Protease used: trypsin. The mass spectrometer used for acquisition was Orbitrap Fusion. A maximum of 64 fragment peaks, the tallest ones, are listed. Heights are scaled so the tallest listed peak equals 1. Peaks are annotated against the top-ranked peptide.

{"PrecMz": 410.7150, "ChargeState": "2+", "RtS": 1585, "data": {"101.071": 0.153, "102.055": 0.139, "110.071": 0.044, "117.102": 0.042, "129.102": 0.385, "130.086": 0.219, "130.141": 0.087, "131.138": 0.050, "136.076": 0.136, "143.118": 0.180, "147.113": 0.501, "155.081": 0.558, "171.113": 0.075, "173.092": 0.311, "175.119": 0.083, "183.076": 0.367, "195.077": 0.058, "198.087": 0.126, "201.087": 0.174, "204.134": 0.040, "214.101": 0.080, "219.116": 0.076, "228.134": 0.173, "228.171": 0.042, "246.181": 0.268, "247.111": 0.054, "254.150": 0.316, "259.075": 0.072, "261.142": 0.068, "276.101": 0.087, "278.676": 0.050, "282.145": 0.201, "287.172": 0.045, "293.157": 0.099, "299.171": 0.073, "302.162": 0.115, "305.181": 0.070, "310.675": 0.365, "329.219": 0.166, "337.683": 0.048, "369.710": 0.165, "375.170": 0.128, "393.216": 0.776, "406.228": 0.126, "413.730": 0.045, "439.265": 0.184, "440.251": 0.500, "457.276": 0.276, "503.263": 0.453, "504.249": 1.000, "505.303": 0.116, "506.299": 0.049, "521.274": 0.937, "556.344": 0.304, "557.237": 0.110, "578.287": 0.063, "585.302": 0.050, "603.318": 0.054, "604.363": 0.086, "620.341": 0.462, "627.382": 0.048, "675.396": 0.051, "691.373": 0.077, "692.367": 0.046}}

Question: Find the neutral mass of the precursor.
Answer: Mass (neutral) 819.415 Da, computed as (m/z − 1.00728) × 2.

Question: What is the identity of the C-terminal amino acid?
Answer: Lysine (K)

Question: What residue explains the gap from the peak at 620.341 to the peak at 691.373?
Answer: Taking the difference yields 71.032, in agreement with alanine (A), residue mass 71.037.

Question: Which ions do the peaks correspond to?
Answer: y1 (147.113), y2 (246.181), y3 (393.216), y4 (521.274), y4++ (261.142), y5 (620.341), y5++ (310.675), y6 (691.373), b2 (201.087), y1-H2O (129.102), y1-NH3 (130.086), y2-H2O (228.171), y3-CH4SO (329.219), y4-CH4SO (457.276), y4-H2O (503.263), y4-NH3 (504.249), y5-CH4SO (556.344), y5-NH3 (603.318), y5-CH4SO++ (278.676), y5-NH3++ (302.162), y6-CH4SO (627.382), y6-NH3++ (337.683), b2-H2O (183.076), b3-H2O (282.145), b5-H2O (557.237), a1 (102.055), a2 (173.092), AV-CO internal (143.118), AV internal (171.113), M(ox)V-CO internal (219.116), VQ internal (228.134), M(ox)V internal (247.111), QM(ox) internal (276.101), AVQ internal (299.171), VQM(ox) internal (375.170), imm. Q (101.071)

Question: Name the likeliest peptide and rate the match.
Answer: EAVQM(ox)VK
P(correct): 0.99

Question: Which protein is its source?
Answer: Glyoxylate carboligase (ABID13_002831, A0AA41K554, Enterocloster citroniae), residues 192 to 198.

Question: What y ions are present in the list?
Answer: y1, y2, y3, y4, y5 and y6.